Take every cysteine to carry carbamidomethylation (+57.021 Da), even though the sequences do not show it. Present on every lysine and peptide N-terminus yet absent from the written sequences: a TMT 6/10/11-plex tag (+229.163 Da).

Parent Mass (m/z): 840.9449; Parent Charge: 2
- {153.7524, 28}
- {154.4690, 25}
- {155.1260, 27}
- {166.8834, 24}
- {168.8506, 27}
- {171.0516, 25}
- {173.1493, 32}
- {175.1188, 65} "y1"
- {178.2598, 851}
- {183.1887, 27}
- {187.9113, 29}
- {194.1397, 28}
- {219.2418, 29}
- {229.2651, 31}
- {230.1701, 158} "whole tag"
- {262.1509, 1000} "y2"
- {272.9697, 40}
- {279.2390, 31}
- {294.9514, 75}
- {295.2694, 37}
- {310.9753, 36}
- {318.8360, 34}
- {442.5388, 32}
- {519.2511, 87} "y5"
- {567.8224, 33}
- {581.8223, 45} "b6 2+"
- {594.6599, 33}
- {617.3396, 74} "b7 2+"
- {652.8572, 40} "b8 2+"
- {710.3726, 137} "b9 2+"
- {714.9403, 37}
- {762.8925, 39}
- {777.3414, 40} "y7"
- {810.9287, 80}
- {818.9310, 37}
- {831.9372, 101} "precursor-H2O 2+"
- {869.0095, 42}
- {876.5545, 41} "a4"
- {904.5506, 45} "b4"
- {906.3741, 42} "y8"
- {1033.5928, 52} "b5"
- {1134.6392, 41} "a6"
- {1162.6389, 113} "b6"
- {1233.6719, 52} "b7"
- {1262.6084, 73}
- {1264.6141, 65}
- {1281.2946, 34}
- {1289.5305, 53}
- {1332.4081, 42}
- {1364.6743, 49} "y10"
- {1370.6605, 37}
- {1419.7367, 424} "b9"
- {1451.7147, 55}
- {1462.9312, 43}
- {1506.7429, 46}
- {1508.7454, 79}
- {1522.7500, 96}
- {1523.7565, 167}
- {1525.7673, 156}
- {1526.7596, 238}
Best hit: STKEEEAADSR (0.99)
Modifications: only the fixed ones; Formula: C63[13C]8H119N17[15N]2O27; Precursor mass error: +1.2 ppm; Bond coverage: 9 of 10; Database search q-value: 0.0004; Neutral mass: 1679.875 Da; Order not fixed by the main ion series: T2-K3

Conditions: The sample was prepared from Cricetulus griseus. The study compares the proteomes of antibody-producing Chinese hamster lung (CHL-YN) cells, antibody-producing CHO-K1 cells and Chinese hamster lung tissue. The aim is to find which features of the fast-growing CHL-YN host come from the tissue and which are unique to the cell line. Biological triplicates of each group were TMT10plex-labelled, pooled and fractionated into 24 fractions, so each run holds all groups. Conditions of this sample: tmt channels: CHO-K1-IgG cells, CHL-YN-IgG cells, lung tissue (triplicates); fraction: 23. Cleavage enzyme: trypsin. Measured on Orbitrap Fusion Lumos (HCD).